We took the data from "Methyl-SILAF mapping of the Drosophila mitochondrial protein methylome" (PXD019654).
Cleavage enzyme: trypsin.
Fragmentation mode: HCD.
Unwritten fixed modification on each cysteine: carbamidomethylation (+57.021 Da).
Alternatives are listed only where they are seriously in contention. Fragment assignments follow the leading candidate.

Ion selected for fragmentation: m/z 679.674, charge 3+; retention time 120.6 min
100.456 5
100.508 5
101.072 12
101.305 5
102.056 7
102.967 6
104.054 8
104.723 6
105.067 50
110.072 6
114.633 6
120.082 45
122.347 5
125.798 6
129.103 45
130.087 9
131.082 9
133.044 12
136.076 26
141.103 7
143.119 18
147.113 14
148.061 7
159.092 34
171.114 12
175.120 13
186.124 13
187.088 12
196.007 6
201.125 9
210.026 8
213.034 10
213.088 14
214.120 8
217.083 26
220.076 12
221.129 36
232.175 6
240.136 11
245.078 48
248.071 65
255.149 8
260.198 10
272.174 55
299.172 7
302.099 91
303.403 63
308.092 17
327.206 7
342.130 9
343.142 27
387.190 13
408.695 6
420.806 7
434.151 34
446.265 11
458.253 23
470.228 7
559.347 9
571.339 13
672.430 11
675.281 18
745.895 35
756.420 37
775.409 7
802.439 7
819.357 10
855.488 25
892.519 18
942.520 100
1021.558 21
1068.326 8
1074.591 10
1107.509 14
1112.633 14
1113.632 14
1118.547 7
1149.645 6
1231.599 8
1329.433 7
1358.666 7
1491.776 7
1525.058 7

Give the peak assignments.
102.056 → E immonium
129.103 → y(1)-H2O
130.087 → y(1)-NH3
133.044 → C(cam) immonium
136.076 → Y immonium
147.113 → y(1)
159.092 → W immonium
220.076 → a(2)
248.071 → b(2)
260.198 → y(2)
342.130 → PDE internal
387.190 → EKE internal
434.151 → b(3)
446.265 → y(4)
470.228 → PDEK internal
559.347 → y(5)
672.430 → y(6)
745.895 → y(13)^2+
802.439 → y(14)^2+
892.519 → y(8)
1021.558 → y(9)

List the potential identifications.
SCWIPDEKEGYLLGEIK
Probability correct: 0.99
Apparently also in the isolation window: DEGISVNALWPR [z=2] - y(1) 175.120, b(2) 245.078, y(2) 272.174, b(3) 302.099, y(3) 458.253, y(4) 571.339, y(6) 756.420, y(7) 855.488, y(8) 942.520, y(10) 1112.633